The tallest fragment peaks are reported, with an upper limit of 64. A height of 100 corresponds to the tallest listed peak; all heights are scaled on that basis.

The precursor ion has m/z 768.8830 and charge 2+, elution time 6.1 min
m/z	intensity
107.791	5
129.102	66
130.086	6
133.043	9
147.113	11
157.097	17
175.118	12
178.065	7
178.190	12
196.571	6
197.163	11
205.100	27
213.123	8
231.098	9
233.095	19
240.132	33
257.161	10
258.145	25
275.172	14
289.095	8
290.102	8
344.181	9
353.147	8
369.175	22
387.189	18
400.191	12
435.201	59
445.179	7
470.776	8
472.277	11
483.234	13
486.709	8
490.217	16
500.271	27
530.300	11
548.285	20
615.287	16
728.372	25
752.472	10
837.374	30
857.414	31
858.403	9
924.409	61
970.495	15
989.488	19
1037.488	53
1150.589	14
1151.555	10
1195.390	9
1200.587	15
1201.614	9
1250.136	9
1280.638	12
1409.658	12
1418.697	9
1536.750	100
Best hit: KEEILSSSDIC(cam)QK - very strong, 99%
Modified residues: carbamidomethylation on C11
Calculated monoisotopic mass: 1535.7501 Da
Cleavages seen: 9 of 12
Annotation: 147.11 -> y1; 275.17 -> y2; 435.20 -> y3; 548.29 -> y4; 837.37 -> y7; 924.41 -> y8; 1037.49 -> y9; 1150.59 -> y10; 258.15 -> b2; 387.19 -> b3; 500.27 -> b4; 989.49 -> b9; 129.10 -> y1-18; 130.09 -> y1-17; 257.16 -> y2-18; 240.13 -> b2-18; 369.18 -> b3-18; 857.41 -> b8-17; 472.28 -> a4; 1536.75 -> precursor; 289.10 -> internal C(cam)Q; 133.04 -> imm C(cam)

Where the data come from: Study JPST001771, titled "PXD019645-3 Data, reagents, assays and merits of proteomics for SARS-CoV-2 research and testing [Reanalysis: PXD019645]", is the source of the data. Sample conditions: material: cells. The peptides result from digestion with trypsin. Mass spectrometer used: Orbitrap Fusion Lumos.